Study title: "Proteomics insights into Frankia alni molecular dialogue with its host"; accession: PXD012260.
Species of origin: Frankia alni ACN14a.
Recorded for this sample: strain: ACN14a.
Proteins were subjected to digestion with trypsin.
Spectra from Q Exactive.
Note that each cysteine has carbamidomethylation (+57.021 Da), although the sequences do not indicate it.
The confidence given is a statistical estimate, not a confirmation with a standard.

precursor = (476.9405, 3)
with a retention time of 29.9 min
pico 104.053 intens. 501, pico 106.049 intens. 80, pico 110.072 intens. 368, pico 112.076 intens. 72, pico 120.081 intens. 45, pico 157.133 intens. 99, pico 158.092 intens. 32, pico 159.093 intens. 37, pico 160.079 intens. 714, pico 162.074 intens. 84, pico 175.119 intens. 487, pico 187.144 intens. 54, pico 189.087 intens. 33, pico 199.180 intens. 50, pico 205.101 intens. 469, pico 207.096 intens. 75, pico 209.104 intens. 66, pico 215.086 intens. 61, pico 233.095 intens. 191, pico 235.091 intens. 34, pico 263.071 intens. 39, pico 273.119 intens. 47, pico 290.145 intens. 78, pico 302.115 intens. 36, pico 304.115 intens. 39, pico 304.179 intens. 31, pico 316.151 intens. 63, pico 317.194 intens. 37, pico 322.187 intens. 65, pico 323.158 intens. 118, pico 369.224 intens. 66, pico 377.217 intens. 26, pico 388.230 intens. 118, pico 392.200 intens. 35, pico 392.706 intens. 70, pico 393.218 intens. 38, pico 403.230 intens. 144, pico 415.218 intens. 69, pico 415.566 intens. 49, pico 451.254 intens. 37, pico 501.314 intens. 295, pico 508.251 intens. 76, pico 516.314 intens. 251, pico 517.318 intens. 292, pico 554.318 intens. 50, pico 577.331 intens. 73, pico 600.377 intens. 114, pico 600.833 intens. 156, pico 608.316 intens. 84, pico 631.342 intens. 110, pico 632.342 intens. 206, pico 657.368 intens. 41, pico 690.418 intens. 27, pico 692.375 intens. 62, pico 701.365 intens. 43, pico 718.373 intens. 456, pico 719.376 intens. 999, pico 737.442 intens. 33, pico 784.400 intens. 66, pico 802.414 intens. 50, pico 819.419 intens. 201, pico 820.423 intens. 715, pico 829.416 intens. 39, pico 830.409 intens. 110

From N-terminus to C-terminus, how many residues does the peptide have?
Its length is 14 residues.

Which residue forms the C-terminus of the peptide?
Arginine (R)

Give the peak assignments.
175.119 -> y1, 317.194 -> y3, 388.230 -> y4, 501.314 -> y5, 600.377 -> y6, 737.442 -> y7, 369.224 -> y7 2+, 554.318 -> y11 2+, 415.566 -> y12 3+, 322.187 -> b3, 692.375 -> b7, 415.218 -> b8 2+, 158.092 -> y1-NH3, 304.179 -> b3-H2O, 157.133 -> a2, 110.072 -> imm H

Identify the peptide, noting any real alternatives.
1. ALHAVAEHVLAAAR	99%
Looks chimeric with: MTSDLIDR, charge 2, m/z 475.73; its peaks: 233.095 -> b2, 290.145 -> y2, 403.230 -> y3, 516.314 -> y4, 631.342 -> y5, 718.373 -> y6, 819.419 -> y7